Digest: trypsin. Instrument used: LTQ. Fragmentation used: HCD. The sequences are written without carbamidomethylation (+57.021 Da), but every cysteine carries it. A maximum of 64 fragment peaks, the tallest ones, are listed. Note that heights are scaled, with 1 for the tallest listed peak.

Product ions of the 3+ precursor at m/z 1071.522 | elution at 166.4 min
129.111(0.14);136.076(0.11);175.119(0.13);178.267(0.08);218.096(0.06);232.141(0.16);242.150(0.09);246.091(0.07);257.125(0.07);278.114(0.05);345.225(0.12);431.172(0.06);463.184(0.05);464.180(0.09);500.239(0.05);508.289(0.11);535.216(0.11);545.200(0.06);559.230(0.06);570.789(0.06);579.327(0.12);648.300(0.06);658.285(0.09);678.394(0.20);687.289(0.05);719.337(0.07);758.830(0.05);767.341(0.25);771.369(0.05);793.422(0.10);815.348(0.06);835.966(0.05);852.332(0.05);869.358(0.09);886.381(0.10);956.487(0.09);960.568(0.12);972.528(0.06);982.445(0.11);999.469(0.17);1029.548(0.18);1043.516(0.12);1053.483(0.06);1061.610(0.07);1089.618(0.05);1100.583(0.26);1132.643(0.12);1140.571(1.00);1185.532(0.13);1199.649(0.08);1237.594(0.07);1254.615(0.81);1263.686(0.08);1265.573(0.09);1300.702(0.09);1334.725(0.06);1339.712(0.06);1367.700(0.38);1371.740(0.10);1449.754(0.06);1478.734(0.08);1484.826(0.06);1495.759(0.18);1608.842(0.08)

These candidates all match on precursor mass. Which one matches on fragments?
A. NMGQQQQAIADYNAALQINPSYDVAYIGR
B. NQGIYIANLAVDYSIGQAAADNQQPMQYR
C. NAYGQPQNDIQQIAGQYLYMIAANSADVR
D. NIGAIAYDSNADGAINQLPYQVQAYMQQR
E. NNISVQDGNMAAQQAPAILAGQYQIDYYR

A
Totals of matched b and y ions: 23 for A, 1 for B, 1 for C, 1 for D and 2 for E.

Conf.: 0.99
Ions assigned:
- 136.08: imm. Y
- 175.12: y1
- 218.10: a2
- 232.14: y2
- 242.15: int LQ
- 246.09: b2
- 257.13: int QQ
- 278.11: int YN
- 345.23: y3
- 431.17: b4
- 463.18: int PSYD
- 464.18: int ADYN
- 508.29: y4
- 559.23: b5
- 570.79: y10^2
- 579.33: y5
- 678.39: y6
- 687.29: b6
- 793.42: y7
- 815.35: b7
- 869.36: b8-NH3
- 886.38: b8
- 956.49: y8
- 982.45: b9-NH3
- 999.47: b9
- 1043.52: y9
- 1053.48: b10-NH3
- 1140.57: y10
- 1185.53: b11
- 1237.59: y11-NH3
- 1254.62: y11
- 1367.70: y12
- 1478.73: y13-NH3
- 1495.76: y13
- 1608.84: y14